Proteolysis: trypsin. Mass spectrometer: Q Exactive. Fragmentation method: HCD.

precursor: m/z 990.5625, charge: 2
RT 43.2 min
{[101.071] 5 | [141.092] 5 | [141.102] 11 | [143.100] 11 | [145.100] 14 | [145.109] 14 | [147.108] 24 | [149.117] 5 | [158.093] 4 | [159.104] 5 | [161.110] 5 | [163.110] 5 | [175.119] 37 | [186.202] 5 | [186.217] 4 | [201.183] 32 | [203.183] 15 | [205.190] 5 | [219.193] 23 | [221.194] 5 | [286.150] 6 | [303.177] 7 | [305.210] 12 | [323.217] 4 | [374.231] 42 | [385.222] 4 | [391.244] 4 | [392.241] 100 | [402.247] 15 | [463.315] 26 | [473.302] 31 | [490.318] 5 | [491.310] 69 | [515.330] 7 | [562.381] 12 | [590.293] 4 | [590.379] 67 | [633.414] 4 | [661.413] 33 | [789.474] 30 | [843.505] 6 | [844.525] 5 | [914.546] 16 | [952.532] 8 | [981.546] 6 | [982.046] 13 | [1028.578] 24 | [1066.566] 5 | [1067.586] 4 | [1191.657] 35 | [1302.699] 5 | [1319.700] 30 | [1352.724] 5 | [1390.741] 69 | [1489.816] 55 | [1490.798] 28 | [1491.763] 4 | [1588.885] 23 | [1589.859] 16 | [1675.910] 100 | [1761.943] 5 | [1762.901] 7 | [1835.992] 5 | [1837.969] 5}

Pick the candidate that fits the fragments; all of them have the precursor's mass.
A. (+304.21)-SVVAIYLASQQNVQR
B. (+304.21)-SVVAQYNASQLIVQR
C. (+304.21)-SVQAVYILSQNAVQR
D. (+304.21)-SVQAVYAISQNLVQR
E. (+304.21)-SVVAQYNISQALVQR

Choose B, (+304.21)-SVVAQYNASQLIVQR.

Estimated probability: 99%
Labelled peaks:
mz,ion
392.241,b(1)
491.310,b(2)
1390.741,y(12)
590.379,b(3)
1489.816,y(13)
175.119,y(1)
1191.657,y(10)
661.413,b(4)
473.302,b(2)-H2O
1319.700,y(11)
789.474,b(5)
463.315,a(2)
1028.578,y(9)
1588.885,y(14)
914.546,y(8)
402.247,y(3)
982.046,p-NH3++
305.210,tag ion
562.381,a(3)
952.532,b(6)
515.330,y(4)
303.177,y(2)
981.546,p-H2O++
286.150,y(2)-NH3
843.505,y(7)
1352.724,b(10)
101.071,imm(Q)
1066.566,b(7)
1302.699,y(11)-NH3
158.093,y(1)-NH3
385.222,y(3)-NH3